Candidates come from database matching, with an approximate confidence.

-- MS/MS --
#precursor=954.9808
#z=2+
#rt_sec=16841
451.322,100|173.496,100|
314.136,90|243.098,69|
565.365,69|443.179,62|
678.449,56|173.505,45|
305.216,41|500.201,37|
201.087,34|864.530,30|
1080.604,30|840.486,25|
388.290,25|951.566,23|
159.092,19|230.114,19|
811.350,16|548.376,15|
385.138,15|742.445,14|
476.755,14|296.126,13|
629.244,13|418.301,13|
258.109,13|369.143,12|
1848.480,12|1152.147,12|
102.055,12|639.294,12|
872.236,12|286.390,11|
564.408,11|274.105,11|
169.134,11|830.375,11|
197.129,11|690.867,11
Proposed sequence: [+42.0106]-AEAEGESLESWLNK[+304.2071]
How sure: 0.99
PTMs: acetylation on the N-terminus and a TMTpro tag on K14
Precursor error: +1.7 ppm
Share of listed intensity explained: 64%
Backbone bonds with an ion: 11 of 13
Measured neutral mass: 1907.947 Da
Fragment matches: y1 451.322; y2 565.365; y3 678.449; y4 864.530; y5 951.566; y6 1080.604; b2 243.098; b3 314.136; b4 443.179; b5 500.201; b6 629.244; b3-H2O 296.126; b8-H2O 811.350; int. EA 201.087; int. AEG 258.109; int. GES 274.105; immonium E 102.055; immonium W 159.092; whole tag 305.216

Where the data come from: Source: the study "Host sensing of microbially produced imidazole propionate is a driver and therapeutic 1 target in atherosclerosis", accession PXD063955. The sample under study is from Mus musculus. Proteolysis was carried out with trypsin. Note that the data were acquired on Orbitrap Fusion with HCD fragmentation.